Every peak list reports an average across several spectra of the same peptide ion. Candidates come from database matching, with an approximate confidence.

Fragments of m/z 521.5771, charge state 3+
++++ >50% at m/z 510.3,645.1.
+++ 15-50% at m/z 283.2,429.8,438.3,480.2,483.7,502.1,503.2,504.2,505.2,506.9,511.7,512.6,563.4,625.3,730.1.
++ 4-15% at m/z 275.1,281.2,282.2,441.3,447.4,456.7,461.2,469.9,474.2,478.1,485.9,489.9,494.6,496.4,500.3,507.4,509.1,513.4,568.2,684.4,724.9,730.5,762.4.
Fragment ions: y4 at 568.2, y5 at 625.3, y6 at 762.4, y8(2+) at 506.9, y9(2+) at 563.4, y10(2+) at 645.1, y11(2+) at 724.9, b2 at 275.1, b7(2+) at 469.9, y7(2+) or b3 at 438.3
Rank 1: NC[Carbamidomethyl]YLHLHGYTER
Certainty: confident, 99%
Could also be: n/a
Mods: carbamidomethylation on C2
Formula: C68H99N21O20S
Monoisotopic mass: 1561.7096 Da
Explained intensity: 31%
Bond coverage: 7 of 11
Source protein: Vacuolar protein sorting/targeting protein 10 (vps10, O42930)
Protein's organism: Schizosaccharomyces pombe
Residues whose order the peaks leave open: H5-L6, Y9-R12

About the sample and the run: The sample was sourced from Schizosaccharomyces pombe. Fragmentation = CID. Fragment m/z values are accurate only to about 0.5.